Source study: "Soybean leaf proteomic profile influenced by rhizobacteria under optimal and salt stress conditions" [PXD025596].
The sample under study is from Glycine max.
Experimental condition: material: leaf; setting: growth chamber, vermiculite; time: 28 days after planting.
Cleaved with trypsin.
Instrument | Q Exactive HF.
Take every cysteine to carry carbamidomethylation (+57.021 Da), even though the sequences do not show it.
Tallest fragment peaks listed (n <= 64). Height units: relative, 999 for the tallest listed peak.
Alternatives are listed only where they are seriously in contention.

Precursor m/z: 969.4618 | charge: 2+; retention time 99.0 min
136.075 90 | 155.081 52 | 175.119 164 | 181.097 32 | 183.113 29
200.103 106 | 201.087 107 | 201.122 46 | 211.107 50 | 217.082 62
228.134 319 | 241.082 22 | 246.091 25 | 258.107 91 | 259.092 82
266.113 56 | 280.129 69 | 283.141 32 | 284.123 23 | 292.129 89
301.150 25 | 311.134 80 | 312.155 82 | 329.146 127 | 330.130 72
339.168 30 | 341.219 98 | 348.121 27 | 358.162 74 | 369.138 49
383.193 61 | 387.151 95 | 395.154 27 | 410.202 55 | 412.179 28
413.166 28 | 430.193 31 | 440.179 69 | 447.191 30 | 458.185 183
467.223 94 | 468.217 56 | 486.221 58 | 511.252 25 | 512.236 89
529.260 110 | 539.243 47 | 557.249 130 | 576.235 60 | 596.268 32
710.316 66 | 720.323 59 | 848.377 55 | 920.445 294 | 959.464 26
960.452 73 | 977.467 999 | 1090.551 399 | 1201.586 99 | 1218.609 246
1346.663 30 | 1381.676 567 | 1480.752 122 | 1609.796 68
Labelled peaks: Imm-Y (136.075) | int(GP) (155.081) | y_1 (175.119) | b_3 (200.103) | int(AE) (201.087) | int(LN) (228.134) | int(EE-H2O) (241.082) | int(GAE) (258.107) | int(EE) (259.092) | int(YQ) (292.129) | a_4 (301.150) | b_4-H2O (311.134) | b_4 (329.146) | int(AEE) (330.130) | int(EEV) (358.162) | int(GAEE) (387.151) | a_5 (430.193) | b_5-H2O (440.179) | b_5 (458.185) | y_3 (467.223) | a_6 (529.260) | b_6-H2O (539.243) | b_6 (557.249) | y_4 (596.268) | y_5 (710.316) | b_7 (720.323) | b_8 (848.377) | y_7 (920.445) | y_8-H2O (959.464) | p-H2O++ (960.452) | y_8 (977.467) | y_9 (1090.551) | y_10-NH3 (1201.586) | y_10 (1218.609) | y_11 (1381.676) | y_12 (1480.752) | y_13 (1609.796)
Peptide call: AGAEEVYQLGPLNEYER
Confidence: 99%
Precursor mass error: -3.9 ppm | Share of listed intensity explained: 81% | Bonds covered: 12 of 16 | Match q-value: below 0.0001 | Measured neutral mass: 1936.909 Da | Order taken from the database: A1-A3, P11-L12, Y15-E16